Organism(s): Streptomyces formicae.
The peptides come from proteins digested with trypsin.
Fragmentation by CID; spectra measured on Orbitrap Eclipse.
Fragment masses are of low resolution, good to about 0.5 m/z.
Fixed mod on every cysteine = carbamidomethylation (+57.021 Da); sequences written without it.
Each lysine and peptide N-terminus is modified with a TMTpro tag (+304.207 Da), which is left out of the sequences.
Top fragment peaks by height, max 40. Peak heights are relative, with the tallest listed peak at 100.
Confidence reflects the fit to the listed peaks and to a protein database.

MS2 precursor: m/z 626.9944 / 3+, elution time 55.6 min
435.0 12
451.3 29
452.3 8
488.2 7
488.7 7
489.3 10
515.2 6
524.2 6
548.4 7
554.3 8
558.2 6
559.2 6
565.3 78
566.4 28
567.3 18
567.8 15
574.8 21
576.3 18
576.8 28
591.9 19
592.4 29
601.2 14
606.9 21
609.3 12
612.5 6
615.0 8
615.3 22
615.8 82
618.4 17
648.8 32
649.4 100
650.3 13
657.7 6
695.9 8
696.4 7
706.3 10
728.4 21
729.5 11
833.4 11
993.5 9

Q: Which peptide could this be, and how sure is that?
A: IACPSCGTYNK
Est. probability: 99%

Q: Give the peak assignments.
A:
451.3: y1 +K
565.3: y2 +N
728.4: y3 +Y
524.2: y6++ +CGT
615.8: y8++ +PS
695.9: y9++ +C
489.3: b2 +IA
649.4: b3 +C
833.4: b5 +PS
993.5: b6 +C
576.3: b8++ +GT
657.7: b9++ +Y
548.4: y2-NH3
558.2: y7-H2O++
606.9: y8-H2O++
488.2: b6-H2O++
648.8: b9-H2O++
452.3: y1 isotope
566.4: y2 isotope
650.3: b3 isotope
729.5: y3 isotope

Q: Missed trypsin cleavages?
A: No missed sites.

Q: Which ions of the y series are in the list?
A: y1, y2, y3, y6, y8 and y9.

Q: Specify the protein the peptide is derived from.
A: 50S ribosomal protein L32 (rpmF, A0ABY3WIK4), residues 41 to 51.